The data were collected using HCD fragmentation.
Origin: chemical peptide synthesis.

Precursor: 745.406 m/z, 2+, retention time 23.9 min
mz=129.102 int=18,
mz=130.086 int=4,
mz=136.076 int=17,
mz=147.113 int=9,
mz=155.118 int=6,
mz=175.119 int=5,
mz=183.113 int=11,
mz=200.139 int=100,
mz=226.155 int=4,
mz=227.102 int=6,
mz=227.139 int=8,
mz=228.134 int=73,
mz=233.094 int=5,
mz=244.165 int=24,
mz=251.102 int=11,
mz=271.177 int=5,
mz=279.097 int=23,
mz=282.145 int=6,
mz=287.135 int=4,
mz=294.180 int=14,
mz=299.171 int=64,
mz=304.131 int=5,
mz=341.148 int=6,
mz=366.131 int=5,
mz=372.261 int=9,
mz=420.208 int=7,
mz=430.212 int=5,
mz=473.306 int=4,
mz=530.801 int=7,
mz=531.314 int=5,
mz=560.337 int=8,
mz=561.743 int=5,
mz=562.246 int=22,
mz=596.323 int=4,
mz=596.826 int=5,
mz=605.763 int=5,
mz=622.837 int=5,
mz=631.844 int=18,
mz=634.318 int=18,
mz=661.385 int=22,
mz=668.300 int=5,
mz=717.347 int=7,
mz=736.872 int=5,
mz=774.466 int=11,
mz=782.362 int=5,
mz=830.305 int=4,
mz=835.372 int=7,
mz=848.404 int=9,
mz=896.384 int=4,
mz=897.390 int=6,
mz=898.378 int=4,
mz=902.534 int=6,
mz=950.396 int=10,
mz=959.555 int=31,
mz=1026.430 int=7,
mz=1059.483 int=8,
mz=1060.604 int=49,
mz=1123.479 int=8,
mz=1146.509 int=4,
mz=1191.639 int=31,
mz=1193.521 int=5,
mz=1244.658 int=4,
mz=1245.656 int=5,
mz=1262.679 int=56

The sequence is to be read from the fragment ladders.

The neutral mass is 1488.797 Da for the 2+ precursor at m/z 745.406.

y ions read from the C-terminal end; the starting point is water plus a proton (19.018):
y1 147.113: +128.095 = K
y2 244.165: +97.052 = P
y3 372.261: +128.096 = K
y4 473.306: +101.045 = T
y5 560.337: +87.031 = S
y6 661.385: +101.048 = T
y7 774.466: +113.081 = L/I
y8 902.534: +128.068 = Q
y9 959.555: +57.021 = G
y10 1060.604: +101.049 = T
y11 1191.639: +131.035 = M
y12 1262.679: +71.040 = A
Mass difference, last y ion to MH+: 227.13 = a gap that fits A + R, or L/I + N, or Q + V (order open)

b ions, from the N-terminus, starting at a proton (1.007):
b2 228.134: +227.127 = a gap that fits A + R, or L/I + N, or Q + V (order open)
b3 299.171: +71.037 = A
b4 430.212: +131.041 = M

What the steps support is [227.127 Da]AMTGQLTSTKPK; they leave the rest open. Read L as L or I.

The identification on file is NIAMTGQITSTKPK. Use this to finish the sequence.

Gap 227.127 -> NI (227.127)
Peptide mass: 1488.797 Da (calculated).

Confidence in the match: 0.99
Interpreted peaks:
200.139: a2
228.134: b2
299.171: b3
1262.679: y12
1060.604: y10
1191.639: y11
959.555: y9
244.165: y2
661.385: y6
631.844: y12++
129.102: y1-H2O
774.466: y7
147.113: y1
372.261: y3
560.337: y5
227.139: y2-NH3
530.801: y10++
282.145: b3-NH3
902.534: y8
304.131: internal AMT
622.837: y12-H2O++
596.826: y11++ 13C
430.212: b4
233.094: internal MT
271.177: a3
1245.656: y12-NH3
226.155: y2-H2O
287.135: internal TGQ
596.323: y11++
130.086: y1-NH3
1244.658: y12-H2O
473.306: y4